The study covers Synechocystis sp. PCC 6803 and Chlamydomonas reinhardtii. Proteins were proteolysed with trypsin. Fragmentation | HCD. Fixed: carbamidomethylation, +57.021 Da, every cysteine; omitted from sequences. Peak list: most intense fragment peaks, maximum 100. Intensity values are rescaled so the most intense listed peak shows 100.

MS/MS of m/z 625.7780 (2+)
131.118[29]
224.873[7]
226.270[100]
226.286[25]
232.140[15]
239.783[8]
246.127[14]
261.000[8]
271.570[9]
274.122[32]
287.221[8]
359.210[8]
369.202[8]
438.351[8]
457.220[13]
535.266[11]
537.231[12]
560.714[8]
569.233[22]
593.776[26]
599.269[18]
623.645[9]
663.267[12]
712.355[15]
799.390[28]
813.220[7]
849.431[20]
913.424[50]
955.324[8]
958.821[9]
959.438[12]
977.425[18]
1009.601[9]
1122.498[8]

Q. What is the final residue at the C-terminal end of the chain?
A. R (arginine).

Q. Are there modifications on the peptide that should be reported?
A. Yes. Reportable: oxidation on M6 and oxidation on M7.

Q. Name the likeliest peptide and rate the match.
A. LCNSLM[+15.9949]M[+15.9949]HGR - 99%

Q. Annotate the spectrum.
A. 232.140 -> y2, 246.127 -> a2, 274.122 -> b2, 369.202 -> y3, 537.231 -> y9-CH4SO++, 560.714 -> y9-NH3++, 569.233 -> y9++, 593.776 -> p-CH4SO++, 599.269 -> y5-CH4SO, 663.267 -> y5, 712.355 -> y6-CH4SO, 799.390 -> y7-CH4SO, 913.424 -> y8-CH4SO, 977.425 -> y8

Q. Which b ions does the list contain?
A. b2.

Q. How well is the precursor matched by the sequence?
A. The theoretical value, m/z 625.7756, yields a relative error of +3.9 ppm.

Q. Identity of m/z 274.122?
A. The peak at m/z 274.122 is b2: the first 2 residues (LC), charge 1+.